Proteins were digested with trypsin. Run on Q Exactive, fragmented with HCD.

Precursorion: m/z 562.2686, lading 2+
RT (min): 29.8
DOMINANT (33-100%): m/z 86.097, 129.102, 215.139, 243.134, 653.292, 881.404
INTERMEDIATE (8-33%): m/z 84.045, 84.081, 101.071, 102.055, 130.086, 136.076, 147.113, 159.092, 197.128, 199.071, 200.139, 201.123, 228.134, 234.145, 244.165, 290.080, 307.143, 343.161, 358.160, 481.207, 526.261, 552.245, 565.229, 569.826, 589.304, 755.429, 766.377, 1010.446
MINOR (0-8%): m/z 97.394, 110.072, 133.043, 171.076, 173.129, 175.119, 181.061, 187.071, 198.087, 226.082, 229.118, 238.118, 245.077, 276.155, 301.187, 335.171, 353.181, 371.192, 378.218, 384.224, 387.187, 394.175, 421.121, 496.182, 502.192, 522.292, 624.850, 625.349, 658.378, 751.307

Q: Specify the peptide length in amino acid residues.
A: 10 amino acid residues.

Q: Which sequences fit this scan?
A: LEDITASSC[Carbamidomethyl]K [high]

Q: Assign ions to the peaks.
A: 84.045 is imm E-H2O, 84.081 is imm K-NH3, 86.097 is imm L/I, 102.055 is imm E, 129.102 is y1-H2O, 130.086 is y1-NH3, 133.043 is imm C(cam), 147.113 is y1, 201.123 is internal DI-CO, 215.139 is a2, 229.118 is internal DI, 243.134 is b2, 245.077 is internal ED, 307.143 is y2, 358.160 is b3, 394.175 is y3, 481.207 is y4, 552.245 is y5, 653.292 is y6, 766.377 is y7, 881.404 is y8, 1010.446 is y9

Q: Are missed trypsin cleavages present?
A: Zero.

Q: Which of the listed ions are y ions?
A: y1, y2, y3, y4, y5, y6, y7, y8 and y9.

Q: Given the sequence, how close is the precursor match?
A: The deviation from the calculated m/z of 562.2686 is 0.0 ppm.